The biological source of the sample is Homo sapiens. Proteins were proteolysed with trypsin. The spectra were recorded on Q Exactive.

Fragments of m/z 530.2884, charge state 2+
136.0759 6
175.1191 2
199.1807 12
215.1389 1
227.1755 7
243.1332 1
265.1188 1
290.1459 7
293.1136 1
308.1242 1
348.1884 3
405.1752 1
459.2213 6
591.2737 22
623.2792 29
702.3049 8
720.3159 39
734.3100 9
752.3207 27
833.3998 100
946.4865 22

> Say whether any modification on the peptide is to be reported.
No.

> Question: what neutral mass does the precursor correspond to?
Computed: 1058.562 Da. Method: (m/z − 1.00728) × 2.

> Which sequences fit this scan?
* LLLEDQNSK [firm]

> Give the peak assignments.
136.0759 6 n/a
175.1191 2 n/a
199.1807 12 a2+
215.1389 1 internal-LE-CO
227.1755 7 b2+
243.1332 1 internal-LE
265.1188 1 n/a
290.1459 7 n/a
293.1136 1 n/a
308.1242 1 n/a
348.1884 3 y3+
405.1752 1 n/a
459.2213 6 y4-NH3+
591.2737 22 y5+
623.2792 29 n/a
702.3049 8 y6-H2O+
720.3159 39 y6+
734.3100 9 n/a
752.3207 27 n/a
833.3998 100 y7+
946.4865 22 y8+

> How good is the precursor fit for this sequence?
A theoretical m/z of 530.2877 puts the error at +1.4 ppm.

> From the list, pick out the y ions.
y3, y5, y6, y7 and y8.